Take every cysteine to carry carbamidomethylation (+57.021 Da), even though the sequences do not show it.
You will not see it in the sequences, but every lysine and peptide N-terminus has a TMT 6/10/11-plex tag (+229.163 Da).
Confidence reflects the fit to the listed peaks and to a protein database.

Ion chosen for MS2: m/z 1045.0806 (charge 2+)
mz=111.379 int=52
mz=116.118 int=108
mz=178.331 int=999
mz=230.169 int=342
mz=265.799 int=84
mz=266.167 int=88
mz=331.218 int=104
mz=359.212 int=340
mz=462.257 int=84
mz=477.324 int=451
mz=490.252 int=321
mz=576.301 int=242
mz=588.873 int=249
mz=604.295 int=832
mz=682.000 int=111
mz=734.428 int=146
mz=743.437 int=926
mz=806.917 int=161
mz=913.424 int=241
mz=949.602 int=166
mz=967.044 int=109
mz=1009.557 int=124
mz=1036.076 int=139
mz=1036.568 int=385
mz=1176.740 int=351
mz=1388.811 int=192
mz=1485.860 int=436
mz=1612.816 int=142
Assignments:
mz,ion
230.169,intact tag
331.218,a1
359.212,b1
462.257,a2
477.324,y2
490.252,b2
576.301,a3
588.873,y6(2+)
604.295,b3
734.428,y9-H2O(2+)
743.437,y9(2+)
806.917,b10(2+)
913.424,b6
949.602,y4
1036.076,prec-H2O(2+)
1036.568,prec-NH3(2+)
1176.740,y6
1388.811,y8
1485.860,y9
1612.816,b10
Suggested sequence: EMNPPDNIKDTK, probability 99%
Modified residues: only the fixed ones | Elemental formula: C82[13C]12H156N19[15N]3O28S | Precursor error: -1.3 ppm | Backbone bonds with an ion: 7 of 11 | Protein: Interleukin-18 (IL18, Q14116) | Position in protein: 121-132 | Organism: Homo sapiens | Stretches of unproven order: P5-D6, N7-I8, K9-D10, T11-K12

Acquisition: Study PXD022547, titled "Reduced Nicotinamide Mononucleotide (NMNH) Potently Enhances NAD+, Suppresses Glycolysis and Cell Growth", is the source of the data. The sample analysed here came from Homo sapiens. Conditions of this sample: material: cultured cells. Enzymatic digestion was performed using trypsin. The mass spectrometer used was Orbitrap Fusion Lumos, with HCD as the fragmentation method.